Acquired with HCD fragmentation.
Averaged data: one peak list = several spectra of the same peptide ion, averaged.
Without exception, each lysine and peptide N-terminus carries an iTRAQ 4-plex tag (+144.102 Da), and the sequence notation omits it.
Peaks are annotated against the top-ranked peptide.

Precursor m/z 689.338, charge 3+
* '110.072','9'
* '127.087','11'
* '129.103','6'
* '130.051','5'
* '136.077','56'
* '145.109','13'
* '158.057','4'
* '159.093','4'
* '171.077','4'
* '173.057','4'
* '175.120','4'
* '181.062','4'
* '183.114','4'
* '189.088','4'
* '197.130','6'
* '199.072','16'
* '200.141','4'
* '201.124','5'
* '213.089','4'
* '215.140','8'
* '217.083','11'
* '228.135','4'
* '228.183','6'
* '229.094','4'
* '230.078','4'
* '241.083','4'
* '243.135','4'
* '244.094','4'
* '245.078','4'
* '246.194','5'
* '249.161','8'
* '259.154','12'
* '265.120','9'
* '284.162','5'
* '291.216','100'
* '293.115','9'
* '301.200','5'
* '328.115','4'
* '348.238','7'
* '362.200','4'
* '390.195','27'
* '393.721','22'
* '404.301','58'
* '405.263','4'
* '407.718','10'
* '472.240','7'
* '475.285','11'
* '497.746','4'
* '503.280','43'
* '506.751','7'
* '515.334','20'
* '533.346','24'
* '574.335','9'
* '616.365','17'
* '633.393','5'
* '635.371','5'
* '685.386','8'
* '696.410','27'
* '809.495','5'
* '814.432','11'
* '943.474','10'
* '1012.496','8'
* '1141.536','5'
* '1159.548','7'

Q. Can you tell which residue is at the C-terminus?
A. K = lysine.

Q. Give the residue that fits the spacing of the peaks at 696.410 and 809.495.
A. Gap: 113.085 | Match: leucine or isoleucine (L/I) | Residue mass: 113.084

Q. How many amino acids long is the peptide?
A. Length: 14 residues.

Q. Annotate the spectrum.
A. {"y1 +K": 291.216, "y2 +I": 404.301, "y3 +E": 533.346, "y4 +Y": 696.410, "y5 +L": 809.495, "b1 +N": 259.154, "b2 +M": 390.195, "b3 +L": 503.280, "b4 +L": 616.365, "y3-H2O": 515.334, "b5-H3PO4": 685.386, "b6-H3PO4": 814.432, "b7-H3PO4": 943.474, "b9-H3PO4": 1159.548, "a2": 362.200, "a3": 475.285, "int(ES-CO)": 189.088, "int(ES-H2O)": 199.072, "int(EL-CO)": 215.140, "int(ES)": 217.083, "int(EL)": 243.135, "int(YE-CO)": 265.120, "int(YE)": 293.115, "Imm-Y": 136.077, "cleaved tag": 145.109}

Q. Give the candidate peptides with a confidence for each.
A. NMLLS[Phospho]EESELYEIK
Confidence: 99%